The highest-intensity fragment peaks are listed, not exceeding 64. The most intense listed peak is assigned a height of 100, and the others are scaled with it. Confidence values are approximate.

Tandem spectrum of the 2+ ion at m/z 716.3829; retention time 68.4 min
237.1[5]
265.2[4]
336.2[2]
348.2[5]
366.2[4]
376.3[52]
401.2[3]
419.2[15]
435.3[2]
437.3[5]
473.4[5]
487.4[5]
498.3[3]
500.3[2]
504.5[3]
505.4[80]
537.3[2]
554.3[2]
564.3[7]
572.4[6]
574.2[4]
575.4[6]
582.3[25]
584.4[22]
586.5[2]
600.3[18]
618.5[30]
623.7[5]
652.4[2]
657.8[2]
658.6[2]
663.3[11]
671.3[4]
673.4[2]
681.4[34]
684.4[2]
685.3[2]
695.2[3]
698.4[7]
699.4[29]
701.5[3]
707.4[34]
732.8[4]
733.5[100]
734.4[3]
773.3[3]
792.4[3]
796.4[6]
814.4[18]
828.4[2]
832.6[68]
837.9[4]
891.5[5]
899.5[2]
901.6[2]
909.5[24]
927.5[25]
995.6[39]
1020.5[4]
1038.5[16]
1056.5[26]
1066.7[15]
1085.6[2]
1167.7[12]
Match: TYTAYVDLEK(tmt)
Chance of being right: 0.99
Mods: a TMT 6/10/11-plex tag on K10
Elemental formula: C63[13C]4H103N12[15N]O21
Calculated monoisotopic mass: 1430.7496 Da
Error: +1.1 ppm
Share of listed intensity explained: 86%
Source protein: Tyrosine--tRNA ligase, cytoplasmic (YARS1, P54577)
Residues: 288-297
Species: Homo sapiens
Peak annotations:
ion	m/z
y1	376.3
y2	505.4
y3	618.5
y4	733.5
y5	832.6
y6	995.6
y6++	498.3
y7	1066.7
y8	1167.7
y8++	584.4
b2	265.2
b3	366.2
b4	437.3
b5	600.3
b6	699.4
b7	814.4
b8	927.5
b9	1056.5
y2-H2O	487.4
b3-H2O	348.2
b4-H2O	419.2
b5-H2O	582.3
b6-H2O	681.4
b7-H2O	796.4
b8-H2O	909.5
b9-H2O	1038.5
a2	237.1
a5	572.4
a8	899.5
prec-H2O++	707.4
y4 13C	734.4

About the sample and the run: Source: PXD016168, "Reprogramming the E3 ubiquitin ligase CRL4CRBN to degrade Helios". The sample material stems from Homo sapiens. The sample: run type: fraction series; strain: Jurkat; material: cells; health: T-cell acute lymphoblastic leukemia cell line; time: 4 hours; tmt channels: vehicle (DMSO) x3, ALV1 1 µM, ALV2 1 µM; fraction: 3. enzyme=trypsin. The fragmentation method was CID, and the measurements were made on Orbitrap Fusion Lumos. MS2 resolution: low (0.5 m/z tolerance).